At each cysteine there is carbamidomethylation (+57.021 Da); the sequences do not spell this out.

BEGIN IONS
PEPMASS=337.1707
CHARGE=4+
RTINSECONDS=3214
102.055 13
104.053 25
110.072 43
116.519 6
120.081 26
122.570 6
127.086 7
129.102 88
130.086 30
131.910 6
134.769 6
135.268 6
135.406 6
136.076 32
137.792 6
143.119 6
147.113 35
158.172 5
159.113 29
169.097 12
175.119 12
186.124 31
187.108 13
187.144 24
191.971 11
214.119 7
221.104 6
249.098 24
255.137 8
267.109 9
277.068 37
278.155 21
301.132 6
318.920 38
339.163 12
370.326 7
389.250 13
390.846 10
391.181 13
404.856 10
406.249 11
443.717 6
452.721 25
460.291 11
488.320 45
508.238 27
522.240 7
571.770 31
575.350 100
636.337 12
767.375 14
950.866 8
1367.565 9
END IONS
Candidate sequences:
- VNVEHMTEKMK (confidence 0.99)
Modified residues: none
Precursor error: +0.5 ppm
From protein: ATP-dependent 6-phosphofructokinase, liver type (PFKL, P17858)
Position in protein: 606-616
Explained peaks: y1 +K at 147.113; y2 +M at 278.155; y3 +K at 406.249; y5 +TE at 636.337; y6 +M at 767.375; y7(2+) +H at 452.721; b2 +VN at 214.119; y1-H2O at 129.102; y1-NH3 at 130.086; y7-H2O(2+) at 443.717; y8-H2O(2+) at 508.238; a2 at 186.124; imm E at 102.055; imm M at 104.053; imm H at 110.072

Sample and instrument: The specimen is from Homo sapiens. The sample: material: colorectal tissue, microdissected cells (FFPE); clinical group: cancer. The proteins had been digested by trypsin. MS2 fragmentation method: HCD.